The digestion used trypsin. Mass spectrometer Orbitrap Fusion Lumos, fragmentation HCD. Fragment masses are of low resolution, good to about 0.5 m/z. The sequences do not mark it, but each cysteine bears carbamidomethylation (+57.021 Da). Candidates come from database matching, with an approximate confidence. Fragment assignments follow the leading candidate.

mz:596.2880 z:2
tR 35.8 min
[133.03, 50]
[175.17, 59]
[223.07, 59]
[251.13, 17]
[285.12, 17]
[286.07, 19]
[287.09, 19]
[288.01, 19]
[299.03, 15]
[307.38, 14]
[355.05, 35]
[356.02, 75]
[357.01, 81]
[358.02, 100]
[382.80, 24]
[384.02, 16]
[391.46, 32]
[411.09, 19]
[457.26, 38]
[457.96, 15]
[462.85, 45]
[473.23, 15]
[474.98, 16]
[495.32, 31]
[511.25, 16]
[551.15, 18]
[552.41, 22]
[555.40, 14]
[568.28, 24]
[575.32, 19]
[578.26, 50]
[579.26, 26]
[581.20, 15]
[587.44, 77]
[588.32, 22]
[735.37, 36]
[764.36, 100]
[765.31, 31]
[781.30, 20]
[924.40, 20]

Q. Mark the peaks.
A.
175.17: y(1) +R
457.26: y(4) +PGQ
307.38: y(5)++ +R
391.46: y(7)++ +PA
251.13: b(2) +SY
411.09: b(3) +C
579.26: b(5) +PA
735.37: b(6) +R
285.12: y(2)-H2O
924.40: y(8)-NH3
223.07: a(2)
587.44: precursor-H2O++

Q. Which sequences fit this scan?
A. SYCPARPGQR
Estimated probability: 0.99

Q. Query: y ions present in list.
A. y1, y4, y5 and y7.

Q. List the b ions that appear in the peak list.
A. b2, b3, b5 and b6.

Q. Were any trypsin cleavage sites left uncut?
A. Missed sites: 0.

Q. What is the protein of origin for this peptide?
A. Heat shock 70 kDa protein 12B (Hspa12b, Q9CZJ2), residues 593 to 602.